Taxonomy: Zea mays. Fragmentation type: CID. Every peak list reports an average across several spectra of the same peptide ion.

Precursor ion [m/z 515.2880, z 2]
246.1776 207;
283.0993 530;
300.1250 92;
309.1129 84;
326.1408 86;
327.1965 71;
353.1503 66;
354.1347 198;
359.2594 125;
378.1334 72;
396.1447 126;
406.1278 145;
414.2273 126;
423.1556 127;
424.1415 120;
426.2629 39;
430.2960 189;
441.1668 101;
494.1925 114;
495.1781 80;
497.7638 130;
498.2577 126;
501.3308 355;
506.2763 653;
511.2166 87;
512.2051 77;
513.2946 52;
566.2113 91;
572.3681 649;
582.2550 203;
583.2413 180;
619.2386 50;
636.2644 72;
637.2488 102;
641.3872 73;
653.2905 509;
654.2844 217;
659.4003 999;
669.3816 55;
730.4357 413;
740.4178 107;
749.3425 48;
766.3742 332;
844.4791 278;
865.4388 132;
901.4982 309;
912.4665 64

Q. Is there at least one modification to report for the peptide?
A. No, there is none to report.

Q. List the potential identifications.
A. QGNASAAAIVK - very high

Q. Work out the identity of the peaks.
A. 246.18 [y2]; 359.26 [y3]; 430.30 [y4]; 501.33 [y5]; 572.37 [y6]; 659.40 [y7]; 730.44 [y8]; 844.48 [y9]; 901.50 [y10]; 300.13 [b3]; 641.39 [y7-18]; 414.23 [y9-17^2]; 283.10 [b3-17]; 353.15 [b4-18]; 354.13 [b4-17]; 441.17 [b5-17]; 511.22 [b6-18]; 512.21 [b6-17]; 582.26 [b7-18]; 583.24 [b7-17]; 653.29 [b8-18]; 766.37 [b9-18]; 865.44 [b10-18]; 506.28 [precursor-18^2]; 327.20 [internal-AAAI]; 654.28 [b8-18 M+1]

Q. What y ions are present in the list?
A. y2, y3, y4, y5, y6, y7, y8, y9 and y10.

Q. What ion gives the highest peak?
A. That's y7 at m/z 659.4003, in other words the last 7 residues (SAAAIVK), charge 1+.

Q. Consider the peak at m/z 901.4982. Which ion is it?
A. m/z 901.4982 is due to y10, that is, the last 10 residues (GNASAAAIVK), charge 1+.